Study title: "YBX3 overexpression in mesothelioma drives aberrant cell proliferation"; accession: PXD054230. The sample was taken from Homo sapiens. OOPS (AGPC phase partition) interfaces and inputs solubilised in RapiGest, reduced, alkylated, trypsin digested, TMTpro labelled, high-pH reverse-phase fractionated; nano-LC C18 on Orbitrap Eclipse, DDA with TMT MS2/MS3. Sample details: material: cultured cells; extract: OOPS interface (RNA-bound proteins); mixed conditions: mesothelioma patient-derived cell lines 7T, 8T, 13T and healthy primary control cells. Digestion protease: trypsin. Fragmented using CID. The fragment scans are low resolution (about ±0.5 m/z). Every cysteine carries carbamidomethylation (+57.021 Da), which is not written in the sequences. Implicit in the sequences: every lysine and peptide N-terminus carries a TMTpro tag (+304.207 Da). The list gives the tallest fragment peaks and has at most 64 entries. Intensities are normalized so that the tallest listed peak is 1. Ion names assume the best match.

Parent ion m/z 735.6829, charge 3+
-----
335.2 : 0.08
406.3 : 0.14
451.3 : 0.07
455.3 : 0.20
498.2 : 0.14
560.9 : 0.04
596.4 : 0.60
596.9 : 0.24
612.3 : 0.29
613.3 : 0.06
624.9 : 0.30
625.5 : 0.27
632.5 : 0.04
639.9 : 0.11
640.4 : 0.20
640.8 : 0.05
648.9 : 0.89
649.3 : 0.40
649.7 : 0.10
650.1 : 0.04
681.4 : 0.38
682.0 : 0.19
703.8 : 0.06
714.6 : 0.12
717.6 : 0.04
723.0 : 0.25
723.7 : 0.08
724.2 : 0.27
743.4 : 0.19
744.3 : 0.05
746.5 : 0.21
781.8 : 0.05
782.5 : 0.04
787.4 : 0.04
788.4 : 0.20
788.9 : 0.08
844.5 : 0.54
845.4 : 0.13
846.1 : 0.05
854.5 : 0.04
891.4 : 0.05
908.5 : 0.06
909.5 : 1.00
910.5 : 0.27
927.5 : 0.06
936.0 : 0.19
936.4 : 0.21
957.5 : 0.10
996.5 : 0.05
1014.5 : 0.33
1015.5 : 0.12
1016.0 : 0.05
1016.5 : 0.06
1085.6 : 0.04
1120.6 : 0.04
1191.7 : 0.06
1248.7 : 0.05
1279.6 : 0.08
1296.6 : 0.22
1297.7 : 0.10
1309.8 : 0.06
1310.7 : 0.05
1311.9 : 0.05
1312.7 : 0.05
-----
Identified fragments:
- 335.2: y2 +CR
- 498.2: y3 +Y
- 612.3: y4 +N
- 743.4: y5 +M
- 844.5: y6 +T
- 957.5: y7 +L
- 1014.5: y8 +G
- 1085.6: y9 +A
- 1296.6: y11 +PN
- 648.9: y11^2
- 787.4: y13^2 +NY
- 406.3: b1 +T
- 632.5: b3 +PE
- 746.5: b4 +N
- 909.5: b5 +Y
- 455.3: b5^2
- 1120.6: b7 +PN
- 1191.7: b8 +A
- 596.4: b8^2
- 1248.7: b9 +G
- 624.9: b9^2
- 681.4: b10^2 +L
- 854.5: b13^2 +TMN
- 936.4: b14^2 +Y
- 1016.0: b15^2 +C
- 996.5: y8-H2O
- 1279.6: y11-NH3
- 639.9: y11-H2O^2
- 723.0: b11-H2O^2
- 788.4: b12-H2O^2
- 613.3: y4 isotope
- 744.3: y5 isotope
- 845.4: y6 isotope
- 910.5: b5 isotope
- 1015.5: y8 isotope
- 1297.7: y11 isotope
Suggested sequence: TPENYPNAGLTMNYCR
Reliability: 99%
Formula: C88[13C]7H146N24[15N]2O30S2
Matched intensity: 72%
Bonds covered: 13 of 15
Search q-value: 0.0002
From protein: Plasminogen (PLG, P00747)
Position in protein: 412-427
Organism: Homo sapiens
Order not shown by the fragments: P2-E3, P6-N7